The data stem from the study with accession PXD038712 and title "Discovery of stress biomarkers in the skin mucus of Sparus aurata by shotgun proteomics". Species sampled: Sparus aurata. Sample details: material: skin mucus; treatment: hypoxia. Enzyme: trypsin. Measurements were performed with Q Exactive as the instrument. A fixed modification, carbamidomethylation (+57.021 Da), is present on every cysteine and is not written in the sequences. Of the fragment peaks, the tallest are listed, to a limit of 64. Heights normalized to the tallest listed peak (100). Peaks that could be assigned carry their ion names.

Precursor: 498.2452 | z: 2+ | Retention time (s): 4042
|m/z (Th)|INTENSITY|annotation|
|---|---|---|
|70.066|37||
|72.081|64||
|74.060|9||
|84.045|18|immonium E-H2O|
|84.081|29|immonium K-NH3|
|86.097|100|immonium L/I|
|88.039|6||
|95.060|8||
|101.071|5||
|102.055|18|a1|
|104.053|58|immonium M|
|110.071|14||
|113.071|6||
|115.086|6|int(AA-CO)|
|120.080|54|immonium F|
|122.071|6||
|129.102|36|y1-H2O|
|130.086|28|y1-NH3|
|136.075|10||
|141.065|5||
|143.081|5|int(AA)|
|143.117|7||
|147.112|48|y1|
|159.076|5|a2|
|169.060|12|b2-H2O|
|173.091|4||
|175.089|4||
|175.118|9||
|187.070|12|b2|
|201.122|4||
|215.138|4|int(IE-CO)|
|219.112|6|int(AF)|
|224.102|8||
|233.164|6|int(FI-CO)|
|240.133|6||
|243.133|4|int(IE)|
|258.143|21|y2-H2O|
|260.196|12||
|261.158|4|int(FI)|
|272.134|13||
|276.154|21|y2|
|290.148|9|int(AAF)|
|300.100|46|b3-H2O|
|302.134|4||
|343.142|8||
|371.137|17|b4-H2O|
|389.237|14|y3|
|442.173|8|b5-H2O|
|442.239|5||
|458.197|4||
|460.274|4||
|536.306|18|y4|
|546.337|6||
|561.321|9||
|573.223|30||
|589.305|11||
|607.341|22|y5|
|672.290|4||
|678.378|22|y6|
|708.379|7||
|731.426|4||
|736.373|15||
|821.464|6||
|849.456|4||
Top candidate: EGMAAFIEK - 99%
Modifications: none | Theoretical neutral mass: 994.4794 Da | Intensity explained: 64% | Bonds covered: 7 of 8 | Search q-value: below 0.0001 | Protein: Enoyl CoA hydratase domain containing 2 (ECHDC2, A0A671VB09) | Measured neutral mass: 994.476 Da | Stretches of unproven order: E1-G2